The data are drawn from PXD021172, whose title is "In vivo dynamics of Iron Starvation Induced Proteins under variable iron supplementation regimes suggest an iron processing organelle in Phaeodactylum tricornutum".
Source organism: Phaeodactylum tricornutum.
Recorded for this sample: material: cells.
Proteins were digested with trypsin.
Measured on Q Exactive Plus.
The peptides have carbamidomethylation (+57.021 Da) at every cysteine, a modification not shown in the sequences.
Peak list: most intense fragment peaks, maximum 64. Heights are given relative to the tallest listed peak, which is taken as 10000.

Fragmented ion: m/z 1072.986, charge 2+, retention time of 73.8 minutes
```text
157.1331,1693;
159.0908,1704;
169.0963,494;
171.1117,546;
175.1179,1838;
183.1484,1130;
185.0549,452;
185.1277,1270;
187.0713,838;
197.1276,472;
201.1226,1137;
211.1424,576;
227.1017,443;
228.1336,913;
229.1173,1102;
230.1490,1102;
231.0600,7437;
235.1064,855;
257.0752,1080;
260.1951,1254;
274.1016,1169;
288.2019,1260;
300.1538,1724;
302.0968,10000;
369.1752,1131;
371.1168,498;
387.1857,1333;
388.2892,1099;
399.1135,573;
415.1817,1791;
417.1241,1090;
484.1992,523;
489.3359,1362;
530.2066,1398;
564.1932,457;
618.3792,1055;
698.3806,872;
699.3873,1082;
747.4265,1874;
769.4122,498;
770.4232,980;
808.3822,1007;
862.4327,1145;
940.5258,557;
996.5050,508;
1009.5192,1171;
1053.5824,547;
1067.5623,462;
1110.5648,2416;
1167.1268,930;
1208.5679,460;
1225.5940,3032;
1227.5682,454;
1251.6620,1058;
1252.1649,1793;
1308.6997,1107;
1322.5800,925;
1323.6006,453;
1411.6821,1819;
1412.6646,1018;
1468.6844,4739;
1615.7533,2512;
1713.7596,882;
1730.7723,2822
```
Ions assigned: 260.1951 is y2, 388.2892 is y3, 489.3359 is y4, 618.3792 is y5, 747.4265 is y6, 1009.5192 is y8, 1110.5648 is y9, 1225.5940 is y10, 1411.6821 is y11, 1468.6844 is y12, 1615.7533 is y13, 808.3822 is y13 2+, 1730.7723 is y14, 231.0600 is b2, 302.0968 is b3, 415.1817 is b4, 530.2066 is b5, 1208.5679 is y10-NH3, 1713.7596 is y14-NH3, 274.1016 is a3, 387.1857 is a4, 157.1331 is int. AI-CO, 185.1277 is int. AI, 187.0713 is int. DA, 201.1226 is int. ID-CO, 229.1173 is int. ID, 230.1490 is int. TK, 300.1538 is int. DAI, 159.0908 is Imm-W
Interpretation: N(deam)DAIDFGWDTFDEETKLK
Confidence: strong
Modifications: deamidation on N1
Molecular formula: C96H137N21O35
Matched intensity: 68%
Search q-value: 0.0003
Organism: Phaeodactylum tricornutum
Measured neutral mass: 2143.957 Da
Order not shown by the fragments: N1-D2, F11-D12, L17-K18